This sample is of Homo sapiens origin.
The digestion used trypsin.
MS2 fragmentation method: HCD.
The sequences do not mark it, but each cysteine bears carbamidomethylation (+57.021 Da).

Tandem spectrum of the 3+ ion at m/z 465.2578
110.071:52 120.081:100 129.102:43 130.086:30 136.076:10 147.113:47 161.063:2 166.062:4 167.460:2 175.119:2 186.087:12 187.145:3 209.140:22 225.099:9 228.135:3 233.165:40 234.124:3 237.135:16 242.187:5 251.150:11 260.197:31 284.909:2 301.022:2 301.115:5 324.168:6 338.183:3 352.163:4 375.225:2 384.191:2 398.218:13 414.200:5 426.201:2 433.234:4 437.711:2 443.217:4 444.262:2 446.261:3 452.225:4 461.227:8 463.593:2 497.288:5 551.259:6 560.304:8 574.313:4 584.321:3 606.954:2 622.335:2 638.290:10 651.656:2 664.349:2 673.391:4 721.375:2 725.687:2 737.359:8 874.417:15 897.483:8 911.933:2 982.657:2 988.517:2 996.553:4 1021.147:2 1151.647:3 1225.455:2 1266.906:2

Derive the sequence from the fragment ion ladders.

For the precursor at m/z 465.2578 in charge state 3+, the neutral mass is 1392.752 Da.

y series (read from the C-terminus; start 19.018, water plus a proton):
y1 147.113: +128.095 = K
y2 260.197: +113.084 = L/I
y3 375.225: +115.028 = perhaps D
y4 446.261: +71.036 = A
y5 560.304: +114.043 = N
y6 673.391: +113.087 = L/I
y8 897.483: +224.092 = tentatively H + S, order unknown
y9 996.553: +99.070 = V
Whole peptide (MH+) minus the last y ion: 397.21 = a gap, left open

Reading from the N-terminal end, the b series starts at a proton (1.007):
b(n) 398.218: +397.211 = a gap, left open
b(n) 497.288: +99.070 = V
b(n) 584.321: +87.033 = S
b(n) 721.375: +137.054 = H

So far the sequence reads (397.211 Da)VSHLNA(115.028 Da)LK, with masses in place of the unread parts. Read L as L or I.

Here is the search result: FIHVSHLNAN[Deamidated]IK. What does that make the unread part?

FIH weighs 397.211, for the gap of 397.211.
N[Deamidated] weighs 115.027, for the gap of 115.028.
Total: 1392.751 Da calculated, 1392.752 Da from the precursor.

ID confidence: 99%
Matched peaks:
* 120.081 = imm(F)
* 110.071 = imm(H)
* 147.113 = y1
* 129.102 = y1-H2O
* 233.165 = a2
* 260.197 = y2
* 130.086 = y1-NH3
* 209.140 = internal HV-CO
* 237.135 = internal HV
* 398.218 = b3
* 186.087 = internal NA
* 251.150 = internal IH
* 225.099 = internal SH
* 897.483 = y8
* 560.304 = y5
* 461.227 = internal HVSH
* 324.168 = internal HVS
* 301.115 = internal NAN[Deamidated]
* 242.187 = y2-H2O
* 414.200 = internal LNAN[Deamidated]
* 497.288 = b4
* 673.391 = y6
* 452.225 = internal SHLN
* 996.553 = y9
* 446.261 = y4
* 338.183 = internal SHL
* 584.321 = b5
* 228.135 = internal LN
* 721.375 = b6
* 375.225 = y3